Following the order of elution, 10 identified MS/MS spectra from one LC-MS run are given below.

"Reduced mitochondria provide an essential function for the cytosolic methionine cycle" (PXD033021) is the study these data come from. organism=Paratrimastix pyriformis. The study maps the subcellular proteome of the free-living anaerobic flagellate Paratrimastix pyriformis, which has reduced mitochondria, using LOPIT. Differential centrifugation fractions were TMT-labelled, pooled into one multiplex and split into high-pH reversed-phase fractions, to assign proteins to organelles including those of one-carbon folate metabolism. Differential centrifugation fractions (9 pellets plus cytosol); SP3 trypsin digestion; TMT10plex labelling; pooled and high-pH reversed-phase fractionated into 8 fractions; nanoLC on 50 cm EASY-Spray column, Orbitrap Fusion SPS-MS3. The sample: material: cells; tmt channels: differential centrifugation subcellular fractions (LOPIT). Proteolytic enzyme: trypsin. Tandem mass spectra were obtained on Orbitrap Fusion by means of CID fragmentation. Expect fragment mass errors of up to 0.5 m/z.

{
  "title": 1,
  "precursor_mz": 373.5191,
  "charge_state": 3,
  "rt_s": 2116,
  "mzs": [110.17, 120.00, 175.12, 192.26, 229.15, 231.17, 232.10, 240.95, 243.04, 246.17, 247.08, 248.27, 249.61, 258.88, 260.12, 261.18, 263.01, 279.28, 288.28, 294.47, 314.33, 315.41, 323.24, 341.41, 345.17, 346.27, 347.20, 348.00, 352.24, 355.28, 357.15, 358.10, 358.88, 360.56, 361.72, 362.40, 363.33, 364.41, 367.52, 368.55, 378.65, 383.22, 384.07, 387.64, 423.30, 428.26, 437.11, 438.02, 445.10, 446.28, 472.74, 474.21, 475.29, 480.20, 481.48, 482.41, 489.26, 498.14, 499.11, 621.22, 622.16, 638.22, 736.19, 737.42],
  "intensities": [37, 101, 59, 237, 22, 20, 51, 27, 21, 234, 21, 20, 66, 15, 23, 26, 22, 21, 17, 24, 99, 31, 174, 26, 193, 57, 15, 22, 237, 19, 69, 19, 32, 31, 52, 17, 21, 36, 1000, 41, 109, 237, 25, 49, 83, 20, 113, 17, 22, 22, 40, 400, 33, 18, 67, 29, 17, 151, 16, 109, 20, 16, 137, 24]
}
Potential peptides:
  (tmt)-DEFDHAR, 0.99
Share of listed intensity explained: 73%
Protein: Uncharacterized protein (PAPYR_5486, A0ABQ8UMM6)
Annotation: 110.17 -> imm(H) | 120.00 -> imm(F) | 175.12 -> y1 | 192.26 -> y3 2+ | 229.15 -> y2-NH3 | 246.17 -> y2 | 249.61 -> y4 2+ | 314.33 -> y5-H2O 2+ | 323.24 -> y5 2+ | 345.17 -> b1 | 367.52 -> p-H2O 3+ | 378.65 -> y6-H2O 2+ | 383.22 -> y3 | 384.07 -> y3 isotope | 387.64 -> y6 2+ | 437.11 -> b5 2+ | 472.74 -> b6 2+ | 474.21 -> b2 | 475.29 -> b2 isotope | 498.14 -> y4 | 499.11 -> y4 isotope | 621.22 -> b3 | 622.16 -> b3 isotope | 736.19 -> b4

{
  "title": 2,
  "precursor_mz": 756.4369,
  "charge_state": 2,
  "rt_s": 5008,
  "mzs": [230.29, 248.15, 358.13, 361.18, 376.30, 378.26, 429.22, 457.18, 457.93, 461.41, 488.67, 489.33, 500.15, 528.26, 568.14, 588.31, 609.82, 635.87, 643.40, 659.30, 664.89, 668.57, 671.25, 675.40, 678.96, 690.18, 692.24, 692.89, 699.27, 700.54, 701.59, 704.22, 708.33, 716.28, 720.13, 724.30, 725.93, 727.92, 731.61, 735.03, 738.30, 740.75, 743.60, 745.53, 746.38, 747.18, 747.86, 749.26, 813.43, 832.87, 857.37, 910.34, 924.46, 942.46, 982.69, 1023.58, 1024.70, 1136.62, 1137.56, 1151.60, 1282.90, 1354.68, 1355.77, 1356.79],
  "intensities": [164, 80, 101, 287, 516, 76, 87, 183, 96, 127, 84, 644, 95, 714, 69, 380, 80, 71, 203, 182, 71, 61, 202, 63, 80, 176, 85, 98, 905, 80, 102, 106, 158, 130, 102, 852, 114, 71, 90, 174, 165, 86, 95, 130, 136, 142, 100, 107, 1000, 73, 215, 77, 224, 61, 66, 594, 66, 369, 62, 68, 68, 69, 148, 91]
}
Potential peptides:
  (tmt)-MQPIPGAPDK(tmt), 0.99
Share of listed intensity explained: 45%
Protein: StAR-related lipid transfer protein (PAPYR_10141, A0ABQ8UAG4)
Annotation: 361.18 -> b1 | 376.30 -> y1 | 489.33 -> b2 | 568.14 -> b3-H2O | 588.31 -> y3 | 659.30 -> y4 | 699.27 -> b4 | 716.28 -> y5 | 813.43 -> y6 | 924.46 -> b7 | 1023.58 -> y8 | 1024.70 -> y8 isotope | 1136.62 -> b9 | 1137.56 -> b9 isotope | 1151.60 -> y9

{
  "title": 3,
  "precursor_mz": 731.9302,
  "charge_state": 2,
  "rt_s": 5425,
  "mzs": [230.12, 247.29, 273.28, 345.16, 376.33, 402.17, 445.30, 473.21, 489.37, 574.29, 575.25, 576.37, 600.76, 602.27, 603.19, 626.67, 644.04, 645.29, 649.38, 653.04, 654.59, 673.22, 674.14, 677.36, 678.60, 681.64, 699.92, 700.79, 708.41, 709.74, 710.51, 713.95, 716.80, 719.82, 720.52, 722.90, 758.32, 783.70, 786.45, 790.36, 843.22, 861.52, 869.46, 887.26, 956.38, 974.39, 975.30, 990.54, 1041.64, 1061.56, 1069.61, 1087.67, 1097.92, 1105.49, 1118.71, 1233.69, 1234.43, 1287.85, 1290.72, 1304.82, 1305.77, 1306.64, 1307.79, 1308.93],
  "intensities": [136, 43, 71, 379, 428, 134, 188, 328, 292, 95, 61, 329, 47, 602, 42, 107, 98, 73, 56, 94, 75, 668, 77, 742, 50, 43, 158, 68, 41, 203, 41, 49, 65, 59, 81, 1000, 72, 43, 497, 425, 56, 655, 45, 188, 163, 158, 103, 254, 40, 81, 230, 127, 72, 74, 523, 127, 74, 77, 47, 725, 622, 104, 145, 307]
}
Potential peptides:
  (tmt)-DGAEALTSLK(tmt), 0.99
Share of listed intensity explained: 66%
Protein: Uncharacterized protein (PAPYR_7772, A0ABQ8UHE5)
Annotation: 345.16 -> b1 | 376.33 -> y1 | 402.17 -> b2 | 445.30 -> a3 | 473.21 -> b3 | 489.37 -> y2 | 574.29 -> a4 | 576.37 -> y3 | 602.27 -> b4 | 603.19 -> b4 isotope | 673.22 -> b5 | 674.14 -> b5 isotope | 677.36 -> y4 | 722.90 -> p-H2O 2+ | 758.32 -> a6 | 786.45 -> b6 | 790.36 -> y5 | 861.52 -> y6 | 869.46 -> b7-H2O | 956.38 -> b8-H2O | 974.39 -> b8 | 975.30 -> b8 isotope | 990.54 -> y7 | 1061.56 -> y8 | 1069.61 -> b9-H2O | 1087.67 -> b9 | 1118.71 -> y9

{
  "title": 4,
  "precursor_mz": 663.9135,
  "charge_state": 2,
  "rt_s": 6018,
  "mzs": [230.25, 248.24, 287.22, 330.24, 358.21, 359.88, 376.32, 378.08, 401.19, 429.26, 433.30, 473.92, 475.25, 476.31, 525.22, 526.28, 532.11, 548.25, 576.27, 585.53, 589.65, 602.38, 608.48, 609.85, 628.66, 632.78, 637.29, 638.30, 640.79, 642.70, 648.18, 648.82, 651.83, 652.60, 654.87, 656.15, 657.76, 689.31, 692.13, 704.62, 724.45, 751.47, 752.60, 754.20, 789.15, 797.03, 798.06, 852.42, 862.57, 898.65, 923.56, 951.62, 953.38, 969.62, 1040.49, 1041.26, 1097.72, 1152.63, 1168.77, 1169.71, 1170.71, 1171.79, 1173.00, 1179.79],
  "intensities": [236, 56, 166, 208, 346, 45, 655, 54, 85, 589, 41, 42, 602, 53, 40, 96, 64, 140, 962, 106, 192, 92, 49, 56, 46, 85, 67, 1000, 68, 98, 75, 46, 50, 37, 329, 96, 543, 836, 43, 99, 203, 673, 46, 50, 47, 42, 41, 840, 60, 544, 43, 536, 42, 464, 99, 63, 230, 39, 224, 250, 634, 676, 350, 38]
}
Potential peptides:
  (tmt)-GAAFLYVK(tmt), 0.99
Share of listed intensity explained: 62%
Protein: Hercynylcysteine sulfoxide lyase (PAPYR_1008, A0ABQ8UU57)
Annotation: 287.22 -> b1 | 330.24 -> a2 | 358.21 -> b2 | 376.32 -> y1 | 401.19 -> a3 | 429.26 -> b3 | 475.25 -> y2 | 476.31 -> y2 isotope | 576.27 -> b4 | 638.30 -> y3 | 654.87 -> p-H2O 2+ | 689.31 -> b5 | 751.47 -> y4 | 752.60 -> y4 isotope | 852.42 -> b6 | 898.65 -> y5 | 923.56 -> a7 | 951.62 -> b7 | 969.62 -> y6 | 1040.49 -> y7

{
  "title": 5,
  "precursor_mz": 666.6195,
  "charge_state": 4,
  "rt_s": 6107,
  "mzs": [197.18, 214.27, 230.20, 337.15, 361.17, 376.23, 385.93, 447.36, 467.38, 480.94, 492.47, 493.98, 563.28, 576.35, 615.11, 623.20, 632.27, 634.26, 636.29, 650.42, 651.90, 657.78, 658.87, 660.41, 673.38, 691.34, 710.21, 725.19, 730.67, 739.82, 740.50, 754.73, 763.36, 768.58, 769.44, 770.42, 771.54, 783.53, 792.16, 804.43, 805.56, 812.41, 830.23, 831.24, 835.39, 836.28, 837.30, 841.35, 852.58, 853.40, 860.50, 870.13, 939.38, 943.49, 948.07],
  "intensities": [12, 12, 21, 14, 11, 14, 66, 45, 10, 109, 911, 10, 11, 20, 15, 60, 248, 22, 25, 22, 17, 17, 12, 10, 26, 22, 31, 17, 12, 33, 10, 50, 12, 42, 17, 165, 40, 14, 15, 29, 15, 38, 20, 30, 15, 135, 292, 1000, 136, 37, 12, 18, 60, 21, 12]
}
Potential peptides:
  (tmt)-MMAAGLRPVYVFDGRPPEAK(tmt), 0.99
Share of listed intensity explained: 69%
Protein: Flap endonuclease 1 (PAPYR_312, A0ABQ8UVE1)
Annotation: 385.93 -> y5 2+ | 447.36 -> y2 | 480.94 -> b7 2+ | 492.47 -> y7 2+ | 632.27 -> b15 3+ | 634.26 -> b4 | 691.34 -> b5 | 770.42 -> y5 | 771.54 -> y5 isotope | 804.43 -> b6 | 805.56 -> b6 isotope | 841.35 -> b13 2+ | 852.58 -> y13 2+ | 943.49 -> b7-NH3

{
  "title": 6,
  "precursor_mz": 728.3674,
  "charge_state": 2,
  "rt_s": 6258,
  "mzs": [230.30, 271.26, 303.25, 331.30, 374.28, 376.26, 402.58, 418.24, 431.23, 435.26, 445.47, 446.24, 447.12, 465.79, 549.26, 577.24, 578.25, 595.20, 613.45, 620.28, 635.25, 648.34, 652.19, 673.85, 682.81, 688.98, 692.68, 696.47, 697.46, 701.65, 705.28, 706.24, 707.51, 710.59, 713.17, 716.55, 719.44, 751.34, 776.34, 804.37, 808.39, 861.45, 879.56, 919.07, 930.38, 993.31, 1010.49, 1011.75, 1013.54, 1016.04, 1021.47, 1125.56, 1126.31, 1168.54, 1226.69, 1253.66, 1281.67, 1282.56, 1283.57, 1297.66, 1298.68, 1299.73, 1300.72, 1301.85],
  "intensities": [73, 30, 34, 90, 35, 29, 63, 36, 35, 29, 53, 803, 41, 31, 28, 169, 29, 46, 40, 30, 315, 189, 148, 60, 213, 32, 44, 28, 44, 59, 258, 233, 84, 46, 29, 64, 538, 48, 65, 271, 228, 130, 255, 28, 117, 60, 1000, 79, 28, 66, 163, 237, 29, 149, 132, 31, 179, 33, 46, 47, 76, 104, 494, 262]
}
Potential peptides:
  (tmt)-TDMAGVGC(cam)FLR, 0.99
Share of listed intensity explained: 65%
Protein: Pre-mRNA-splicing factor cwc2 (PAPYR_5038, A0ABQ8UKN5)
Annotation: 271.26 -> y2-NH3 | 303.25 -> a1 | 331.30 -> b1 | 376.26 -> y6 2+ | 435.26 -> y3 | 446.24 -> b2 | 447.12 -> b2 isotope | 549.26 -> a3 | 577.24 -> b3 | 595.20 -> y4 | 620.28 -> a4 | 635.25 -> y5-NH3 | 648.34 -> b4 | 652.19 -> y5 | 705.28 -> b5 | 719.44 -> p-H2O 2+ | 751.34 -> y6 | 804.37 -> b6 | 808.39 -> y7 | 861.45 -> b7 | 879.56 -> y8 | 1010.49 -> y9 | 1021.47 -> b8 | 1125.56 -> y10 | 1168.54 -> b9 | 1253.66 -> a10 | 1281.67 -> b10 | 1282.56 -> b10 isotope

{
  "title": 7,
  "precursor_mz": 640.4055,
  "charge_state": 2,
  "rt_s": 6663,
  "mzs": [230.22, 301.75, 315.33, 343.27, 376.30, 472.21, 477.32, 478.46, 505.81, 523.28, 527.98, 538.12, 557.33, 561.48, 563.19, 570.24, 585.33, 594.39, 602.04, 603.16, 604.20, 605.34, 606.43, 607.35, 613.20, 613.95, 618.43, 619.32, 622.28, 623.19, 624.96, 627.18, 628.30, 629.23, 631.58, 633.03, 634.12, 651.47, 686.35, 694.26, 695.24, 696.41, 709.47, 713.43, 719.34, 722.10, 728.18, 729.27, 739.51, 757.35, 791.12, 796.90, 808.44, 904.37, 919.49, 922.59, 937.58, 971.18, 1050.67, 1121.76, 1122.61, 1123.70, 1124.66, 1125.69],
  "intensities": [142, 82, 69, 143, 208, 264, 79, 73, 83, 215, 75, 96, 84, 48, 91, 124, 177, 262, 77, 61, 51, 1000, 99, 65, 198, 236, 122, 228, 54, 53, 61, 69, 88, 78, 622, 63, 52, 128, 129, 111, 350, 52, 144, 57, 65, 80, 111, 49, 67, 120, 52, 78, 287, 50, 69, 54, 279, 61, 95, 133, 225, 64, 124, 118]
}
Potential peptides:
  (tmt)-LELTAFK(tmt), 0.99
Share of listed intensity explained: 39%
Protein: Uncharacterized protein (PAPYR_8693, A0ABQ8UH72)
Annotation: 315.33 -> a1 | 343.27 -> b1 | 376.30 -> y1 | 472.21 -> b2 | 523.28 -> y2 | 557.33 -> a3 | 585.33 -> b3 | 594.39 -> y3 | 631.58 -> p-H2O 2+ | 686.35 -> b4 | 695.24 -> y4 | 696.41 -> y4 isotope | 739.51 -> b5-H2O | 757.35 -> b5 | 808.44 -> y5 | 904.37 -> b6 | 919.49 -> y6-H2O | 937.58 -> y6

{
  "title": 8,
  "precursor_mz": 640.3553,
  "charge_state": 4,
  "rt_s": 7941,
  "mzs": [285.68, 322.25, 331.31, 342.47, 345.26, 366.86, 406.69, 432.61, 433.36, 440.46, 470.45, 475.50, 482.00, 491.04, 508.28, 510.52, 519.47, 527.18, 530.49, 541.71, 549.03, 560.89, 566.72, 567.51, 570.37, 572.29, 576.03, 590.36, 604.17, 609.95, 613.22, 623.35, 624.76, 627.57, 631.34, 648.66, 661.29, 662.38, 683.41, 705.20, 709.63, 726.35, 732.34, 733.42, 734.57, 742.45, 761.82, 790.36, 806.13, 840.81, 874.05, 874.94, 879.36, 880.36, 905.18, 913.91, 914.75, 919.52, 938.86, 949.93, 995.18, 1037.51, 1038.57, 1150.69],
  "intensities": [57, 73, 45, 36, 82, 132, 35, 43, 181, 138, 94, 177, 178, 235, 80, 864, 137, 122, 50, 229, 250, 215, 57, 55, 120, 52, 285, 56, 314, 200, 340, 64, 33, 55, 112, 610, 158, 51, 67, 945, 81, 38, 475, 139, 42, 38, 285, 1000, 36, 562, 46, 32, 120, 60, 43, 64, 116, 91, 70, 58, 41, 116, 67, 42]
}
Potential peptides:
  (tmt)-GAMTAAFTGLLAQFHELHGK(tmt), 0.99
Share of listed intensity explained: 71%
Protein: Uncharacterized protein (PAPYR_6440, A0ABQ8UF94)
Annotation: 285.68 -> y3 2+ | 366.86 -> b6 2+ | 406.69 -> y5 2+ | 433.36 -> y2 | 470.45 -> y10 3+ | 475.50 -> y6 2+ | 508.28 -> y11 3+ | 519.47 -> b9 2+ | 527.18 -> y12 3+ | 549.03 -> y7 2+ | 560.89 -> y13 3+ | 566.72 -> b10-H2O 2+ | 570.37 -> y3 | 572.29 -> b4-H2O | 576.03 -> b10 2+ | 590.36 -> b4 | 609.95 -> y14 3+ | 613.22 -> y8 2+ | 623.35 -> b11-H2O 2+ | 648.66 -> y9 2+ | 661.29 -> b5 | 662.38 -> b5 isotope | 683.41 -> y4 | 705.20 -> y10 2+ | 709.63 -> b18 3+ | 732.34 -> b6 | 733.42 -> b6 isotope | 761.82 -> y11 2+ | 790.36 -> y12 2+ | 840.81 -> y13 2+ | 874.05 -> b15 2+ | 879.36 -> b7 | 880.36 -> b7 isotope | 913.91 -> y14 2+ | 995.18 -> b17 2+ | 1037.51 -> b9 | 1038.57 -> b9 isotope | 1150.69 -> b10

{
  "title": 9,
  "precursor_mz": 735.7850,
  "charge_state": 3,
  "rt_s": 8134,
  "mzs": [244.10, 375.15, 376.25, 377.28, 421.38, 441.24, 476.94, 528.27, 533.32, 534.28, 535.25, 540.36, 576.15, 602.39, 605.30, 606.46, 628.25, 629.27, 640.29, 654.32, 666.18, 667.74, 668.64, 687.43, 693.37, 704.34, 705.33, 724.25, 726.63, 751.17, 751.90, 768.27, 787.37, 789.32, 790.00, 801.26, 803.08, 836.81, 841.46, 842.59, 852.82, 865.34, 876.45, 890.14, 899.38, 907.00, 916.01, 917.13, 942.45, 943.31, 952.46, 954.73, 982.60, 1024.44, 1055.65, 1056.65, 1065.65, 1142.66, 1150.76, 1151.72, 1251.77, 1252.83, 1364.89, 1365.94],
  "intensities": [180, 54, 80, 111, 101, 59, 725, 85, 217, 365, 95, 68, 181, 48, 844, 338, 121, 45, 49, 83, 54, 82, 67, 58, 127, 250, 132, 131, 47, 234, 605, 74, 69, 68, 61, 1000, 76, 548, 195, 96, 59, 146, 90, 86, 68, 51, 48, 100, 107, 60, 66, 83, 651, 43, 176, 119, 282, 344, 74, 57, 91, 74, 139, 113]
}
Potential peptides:
  (tmt)-LGLDLSNLPVIHVAGTK(tmt), 0.99
Share of listed intensity explained: 65%
Protein: tetrahydrofolate synthase (PAPYR_1465, A0ABQ8UTY6)
Annotation: 376.25 -> y1 | 421.38 -> y6 2+ | 476.94 -> y2 | 528.27 -> b8 2+ | 534.28 -> y3 | 535.25 -> y3 isotope | 576.15 -> y9 2+ | 605.30 -> y4 | 606.46 -> y4 isotope | 628.25 -> b4 | 629.27 -> b4 isotope | 687.43 -> y5-NH3 | 704.34 -> y5 | 705.33 -> y5 isotope | 751.90 -> b12 2+ | 789.32 -> y13 2+ | 801.26 -> b13 2+ | 836.81 -> b14 2+ | 841.46 -> y6 | 842.59 -> y6 isotope | 865.34 -> b15 2+ | 942.45 -> b7 | 943.31 -> b7 isotope | 954.73 -> y7 | 1055.65 -> b8 | 1056.65 -> b8 isotope | 1150.76 -> y9 | 1151.72 -> y9 isotope | 1251.77 -> b10 | 1252.83 -> b10 isotope | 1364.89 -> b11 | 1365.94 -> b11 isotope

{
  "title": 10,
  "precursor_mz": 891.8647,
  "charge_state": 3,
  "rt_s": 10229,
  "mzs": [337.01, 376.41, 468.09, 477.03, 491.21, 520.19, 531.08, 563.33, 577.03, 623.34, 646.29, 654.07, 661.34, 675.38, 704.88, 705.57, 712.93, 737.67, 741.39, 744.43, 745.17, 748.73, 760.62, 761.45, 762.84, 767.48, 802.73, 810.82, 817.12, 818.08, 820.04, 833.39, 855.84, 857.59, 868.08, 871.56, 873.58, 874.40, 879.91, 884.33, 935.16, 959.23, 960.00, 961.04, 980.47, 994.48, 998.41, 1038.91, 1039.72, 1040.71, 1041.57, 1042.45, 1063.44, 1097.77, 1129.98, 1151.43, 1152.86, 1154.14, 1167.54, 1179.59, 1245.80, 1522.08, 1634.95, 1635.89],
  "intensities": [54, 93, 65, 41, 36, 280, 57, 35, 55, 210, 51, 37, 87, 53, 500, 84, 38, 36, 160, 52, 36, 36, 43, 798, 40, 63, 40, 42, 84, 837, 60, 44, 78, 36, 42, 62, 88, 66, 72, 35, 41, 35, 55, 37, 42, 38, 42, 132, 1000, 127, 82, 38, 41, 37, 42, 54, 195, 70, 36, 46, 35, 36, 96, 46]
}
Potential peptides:
  (tmt)-GAVAFSQQVAGYLLPPLAAITK(tmt), 0.90
Share of listed intensity explained: 65%
Protein: Exportin-1/Importin-beta-like domain-containing protein (PAPYR_7513, A0ABQ8UFC4)
Annotation: 376.41 -> y1 | 520.19 -> y8 2+ | 577.03 -> y9 2+ | 623.34 -> b11 2+ | 661.34 -> y4 | 675.38 -> b5 | 704.88 -> b12 2+ | 744.43 -> b6-H2O | 761.45 -> b13 2+ | 818.08 -> b14 2+ | 857.59 -> b15-H2O 2+ | 873.58 -> b7-NH3 | 1039.72 -> y8 | 1040.71 -> y8 isotope | 1152.86 -> y9 | 1245.80 -> b11 | 1634.95 -> b14 | 1635.89 -> b14 isotope